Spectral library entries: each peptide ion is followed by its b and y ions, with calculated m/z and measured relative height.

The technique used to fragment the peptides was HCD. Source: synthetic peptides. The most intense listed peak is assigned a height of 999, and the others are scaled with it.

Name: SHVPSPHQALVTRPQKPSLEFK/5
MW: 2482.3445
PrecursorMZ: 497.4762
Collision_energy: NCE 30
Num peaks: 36
147.113 95 y1
225.098 999 b2
294.181 265 y2
324.167 558 b3
360.700 183 y6++
371.685 101 b7++
421.219 11 b4
423.224 39 y3
435.714 80 b8++
444.254 12 y11+++
471.233 120 b9++
477.277 24 y12+++
508.251 84 b5
514.972 19 y13+++
527.775 61 b10++
536.308 90 y4
537.303 106 y9++
538.651 36 y14+++
545.962 34 b15+++
577.309 17 b11++
581.337 25 y15+++
588.660 36 b16+++
605.304 47 b6
621.011 20 b17+++
623.340 123 y5
627.023 181 y16+++
659.374 171 y17+++
665.878 130 y11++
688.385 82 y18+++
715.412 231 y12++
720.393 147 y6
720.736 150 y19+++
742.363 31 b7
771.954 106 y13++
807.472 152 y14++
871.502 67 y15++

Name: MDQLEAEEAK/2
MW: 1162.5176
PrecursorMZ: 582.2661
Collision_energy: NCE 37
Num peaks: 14
147.113 329 y1
218.150 725 y2
247.075 497 b2
347.193 382 y3
375.133 538 b3
395.203 20 y7++
459.232 21 y8++
476.235 382 y4
488.217 49 b4
547.272 840 y5
676.315 999 y6
789.399 679 y7
917.457 133 y8
1032.484 348 y9

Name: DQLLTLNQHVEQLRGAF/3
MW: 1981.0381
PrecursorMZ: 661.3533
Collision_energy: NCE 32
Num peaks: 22
166.086 419 y1
244.093 999 b2
294.145 25 y3
357.177 298 b3
450.246 61 y4
528.783 106 y9++
532.280 16 b9++
563.330 56 y5
571.309 18 b5
592.812 26 y10++
649.834 206 y11++
691.389 92 y6
706.376 241 y12++
756.900 657 y13++
813.442 493 y14++
820.431 212 y7
869.984 359 y15++
919.500 207 y8
1056.558 164 y9
1063.553 21 b9
1184.617 39 y10
1298.660 46 y11

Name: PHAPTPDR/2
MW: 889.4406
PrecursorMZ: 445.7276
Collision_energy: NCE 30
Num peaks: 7
175.119 169 y1
235.119 999 b2
306.156 188 b3
397.201 361 y7++
585.299 858 y5
656.336 838 y6
793.395 49 y7

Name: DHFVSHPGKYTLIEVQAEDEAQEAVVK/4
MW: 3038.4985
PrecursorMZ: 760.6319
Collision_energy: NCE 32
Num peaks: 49
147.113 353 y1
173.128 15 y3++
246.181 390 y2
253.093 999 b2
337.198 23 y6++
345.250 220 y3
362.164 73 b6++
372.716 14 y7++
390.189 16 b10+++
400.162 504 b3
416.287 296 y4
461.567 16 b12+++
494.751 13 y9++
499.230 273 b4
503.249 14 b9++
542.275 193 b14+++
545.329 286 y5
559.272 16 y10++
575.298 233 b15+++
584.780 24 b10++
586.262 127 b5
617.984 118 b16+++
635.304 107 b11++
641.664 74 b17+++
658.820 26 y12++
673.388 304 y6
684.678 23 b18+++
691.846 240 b12++
708.354 18 y13++
723.020 54 b19+++
723.321 275 b6
744.425 462 y7
748.388 299 b13++
812.910 429 b14++
832.399 36 b22+++
862.444 216 b15++
873.468 220 y8
926.473 72 b16++
961.992 52 b17++
988.495 435 y9
1018.015 27 y18++
1026.513 29 b18++
1084.026 32 b19++
1117.537 336 y10
1148.548 26 b20++
1184.066 24 b21++
1188.574 419 y11
1316.633 67 y12
1382.685 25 b12

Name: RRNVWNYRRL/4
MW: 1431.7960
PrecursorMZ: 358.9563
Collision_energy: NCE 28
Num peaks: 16
132.102 186 y1
157.108 224 b2++
214.130 274 b3++
263.664 143 b4++
288.203 187 y2
304.187 74 y4++
356.704 148 b5++
361.209 452 y5++
382.541 108 b8+++
413.725 477 b6++
426.239 116 y9+++
434.574 79 b9+++
454.248 999 y6++
495.257 226 b7++
503.783 389 y7++
560.804 294 y8++

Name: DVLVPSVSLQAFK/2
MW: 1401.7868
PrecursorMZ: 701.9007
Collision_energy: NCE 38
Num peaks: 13
147.113 150 y1
215.103 999 b2
294.181 91 y2
328.187 552 b3
365.218 50 y3
488.777 33 y9++
493.277 91 y4
606.361 40 y5
693.393 97 y6
792.461 48 y7
879.493 104 y8
976.546 420 y9
1075.615 45 y10

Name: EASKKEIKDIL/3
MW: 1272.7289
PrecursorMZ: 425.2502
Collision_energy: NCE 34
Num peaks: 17
132.102 999 y1
201.087 42 b2
245.186 68 y2
360.213 125 y3
429.768 19 y7++
488.308 90 y4
493.816 73 y8++
515.282 74 b9++
537.332 79 y9++
544.309 28 b5
571.824 38 b10++
572.850 33 y10++
601.392 59 y5
673.352 27 b6
730.435 26 y6
786.436 31 b7
858.529 42 y7